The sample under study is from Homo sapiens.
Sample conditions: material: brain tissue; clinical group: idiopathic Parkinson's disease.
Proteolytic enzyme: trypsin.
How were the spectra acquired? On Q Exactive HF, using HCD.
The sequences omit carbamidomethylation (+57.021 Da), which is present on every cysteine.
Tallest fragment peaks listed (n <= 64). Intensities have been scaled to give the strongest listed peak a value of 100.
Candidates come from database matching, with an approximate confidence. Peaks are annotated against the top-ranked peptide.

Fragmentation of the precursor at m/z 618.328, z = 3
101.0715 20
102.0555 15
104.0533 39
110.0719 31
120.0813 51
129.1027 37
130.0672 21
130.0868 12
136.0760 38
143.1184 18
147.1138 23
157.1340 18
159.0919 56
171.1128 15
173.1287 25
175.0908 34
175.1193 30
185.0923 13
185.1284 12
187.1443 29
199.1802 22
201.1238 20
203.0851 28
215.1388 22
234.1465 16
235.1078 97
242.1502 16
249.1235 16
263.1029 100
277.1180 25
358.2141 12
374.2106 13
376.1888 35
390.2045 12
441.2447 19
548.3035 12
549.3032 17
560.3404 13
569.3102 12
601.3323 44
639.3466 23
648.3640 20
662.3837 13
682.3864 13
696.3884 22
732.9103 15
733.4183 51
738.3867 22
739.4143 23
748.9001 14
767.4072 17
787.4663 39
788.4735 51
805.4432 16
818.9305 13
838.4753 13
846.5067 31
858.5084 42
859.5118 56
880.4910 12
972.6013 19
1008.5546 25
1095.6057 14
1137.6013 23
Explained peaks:
ion	m/z
immonium Q	101.0715
immonium E	102.0555
immonium M	104.0533
y1-18	129.1027
y1-17	130.0868
immonium Y	136.0760
y1	147.1138
immonium W	159.0919
a2	175.0908
b2	203.0851
y6	639.3466
y12^2	682.3864
y13^2	732.9103
y7	767.4072
y8	880.4910
y9	1008.5546
y10	1137.6013
Top hit: MAWTLIEQLQGGSYKK
Probability correct: 99%
Modifications: none; Molecular formula: C84H133N21O24S; Matched intensity: 26%; Backbone bonds with an ion: 9 of 15; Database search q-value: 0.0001; Species: Homo sapiens
Probable second peptide in the scan: DFLAGGIAAAISK, 2+, precursor 617.35. Ions: y2 234.1465, b2 263.1029, b3 376.1888, y6 560.3404, y9 787.4663, y10 858.5084